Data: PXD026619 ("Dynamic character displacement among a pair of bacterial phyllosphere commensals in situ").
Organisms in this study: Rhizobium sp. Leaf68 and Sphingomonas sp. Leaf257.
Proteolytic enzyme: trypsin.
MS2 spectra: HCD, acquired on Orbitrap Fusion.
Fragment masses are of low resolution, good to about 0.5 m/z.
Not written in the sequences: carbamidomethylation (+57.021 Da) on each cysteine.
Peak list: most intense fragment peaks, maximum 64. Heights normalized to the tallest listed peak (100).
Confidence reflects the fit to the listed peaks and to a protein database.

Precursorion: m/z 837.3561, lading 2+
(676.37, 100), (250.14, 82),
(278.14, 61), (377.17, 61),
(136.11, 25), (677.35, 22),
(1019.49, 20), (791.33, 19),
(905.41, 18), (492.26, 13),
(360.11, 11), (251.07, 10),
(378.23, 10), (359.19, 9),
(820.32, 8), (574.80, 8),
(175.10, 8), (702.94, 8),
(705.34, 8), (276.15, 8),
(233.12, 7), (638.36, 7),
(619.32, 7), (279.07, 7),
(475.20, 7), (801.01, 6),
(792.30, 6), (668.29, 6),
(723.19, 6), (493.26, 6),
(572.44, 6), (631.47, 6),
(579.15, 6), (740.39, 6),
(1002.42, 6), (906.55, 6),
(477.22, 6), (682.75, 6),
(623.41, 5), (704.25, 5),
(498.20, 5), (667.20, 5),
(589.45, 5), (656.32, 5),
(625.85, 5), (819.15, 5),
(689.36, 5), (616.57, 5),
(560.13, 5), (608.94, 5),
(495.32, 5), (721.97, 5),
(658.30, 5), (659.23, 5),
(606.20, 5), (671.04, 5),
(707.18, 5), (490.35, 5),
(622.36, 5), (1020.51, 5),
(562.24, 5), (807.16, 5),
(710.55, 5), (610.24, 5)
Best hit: NYVDYNNDPSDTTR (secure)
Modifications: none; Precursor error: +0.7 ppm; Explained intensity: 67%; Backbone bonds with an ion: 8 of 13; Neutral mass: 1672.698 Da
Assigned peaks: 175.10 [y1], 276.15 [y2], 579.15 [y5], 676.37 [y6], 791.33 [y7], 905.41 [y8], 1019.49 [y9], 278.14 [b2], 562.24 [y5-NH3], 658.30 [y6-H2O], 1002.42 [y9-NH3], 638.36 [b5-NH3], 250.14 [a2], 359.19 [b3-H2O or y3-H2O], 360.11 [b3-NH3 or y3-NH3], 377.17 [b3 or y3], 492.26 [y4 or b4], 136.11 [immonium Y], 677.35 [y6 13C], 792.30 [y7 13C], 906.55 [y8 13C], 1020.51 [y9 13C]